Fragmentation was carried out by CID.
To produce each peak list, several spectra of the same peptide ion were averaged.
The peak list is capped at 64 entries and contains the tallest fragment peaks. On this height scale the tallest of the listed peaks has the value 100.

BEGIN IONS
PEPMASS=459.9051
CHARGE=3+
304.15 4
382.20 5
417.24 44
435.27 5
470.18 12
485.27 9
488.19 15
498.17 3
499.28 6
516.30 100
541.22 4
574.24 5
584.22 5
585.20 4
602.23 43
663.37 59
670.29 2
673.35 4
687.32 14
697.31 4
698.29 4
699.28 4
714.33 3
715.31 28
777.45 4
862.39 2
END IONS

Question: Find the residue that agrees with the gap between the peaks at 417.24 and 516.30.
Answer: The two peaks differ by 99.06; this matches valine (V), residue mass 99.07.

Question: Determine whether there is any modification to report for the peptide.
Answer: Nope.

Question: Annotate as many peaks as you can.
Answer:
y3	417.24
y4	516.30
y5	663.37
b4	488.19
b5	602.23
b6	715.31
b7	862.39
y4-NH3	499.28
b4-H2O	470.18
b5-H2O	584.22
b5-NH3	585.20
b6-H2O	697.31
b6-NH3	698.29
a5	574.24
a6	687.32
internal KENI	485.27

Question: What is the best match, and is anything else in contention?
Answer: DDKENIFVLER
Confidence: 0.99

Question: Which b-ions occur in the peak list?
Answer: b4, b5, b6 and b7.

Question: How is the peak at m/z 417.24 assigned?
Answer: The annotation at m/z 417.24 is y3, which stands for the last 3 residues (LER), charge 1+.